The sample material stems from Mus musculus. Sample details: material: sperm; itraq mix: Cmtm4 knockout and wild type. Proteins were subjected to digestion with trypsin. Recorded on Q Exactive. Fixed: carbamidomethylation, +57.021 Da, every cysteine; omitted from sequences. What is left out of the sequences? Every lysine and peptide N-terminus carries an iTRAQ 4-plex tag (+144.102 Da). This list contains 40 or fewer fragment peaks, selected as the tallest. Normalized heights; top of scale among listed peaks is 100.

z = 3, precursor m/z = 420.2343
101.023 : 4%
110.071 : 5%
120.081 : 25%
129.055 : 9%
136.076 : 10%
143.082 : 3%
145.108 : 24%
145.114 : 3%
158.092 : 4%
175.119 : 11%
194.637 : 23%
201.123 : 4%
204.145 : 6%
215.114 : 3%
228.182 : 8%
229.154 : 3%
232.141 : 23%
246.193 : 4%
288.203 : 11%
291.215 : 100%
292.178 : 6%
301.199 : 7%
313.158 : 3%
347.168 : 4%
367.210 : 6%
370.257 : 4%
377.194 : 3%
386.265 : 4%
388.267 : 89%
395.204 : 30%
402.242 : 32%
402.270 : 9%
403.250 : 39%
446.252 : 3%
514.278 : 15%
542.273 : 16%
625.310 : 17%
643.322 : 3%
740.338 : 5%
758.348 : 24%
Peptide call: SYFTDLPK
Certainty: almost certain, 99%
Mods: only the fixed ones | Mass error: -3.0 ppm | Backbone bonds with an ion: 7 of 7 | Protein match: Lanosterol synthase (Lss, Q8BLN5) | Protein's organism: Mus musculus | Observed mass: 1257.681 Da
Assigned peaks: 291.215 (y1) | 388.267 (y2) | 194.637 (y2^2+) | 514.278 (y7^2+) | 232.141 (b1) | 395.204 (b2) | 542.273 (b3) | 643.322 (b4) | 758.348 (b5) | 370.257 (y2-H2O) | 377.194 (b2-H2O) | 625.310 (b4-H2O) | 740.338 (b5-H2O) | 204.145 (a1) | 367.210 (a2) | 120.081 (imm. F) | 136.076 (imm. Y) | 145.108 (intact tag)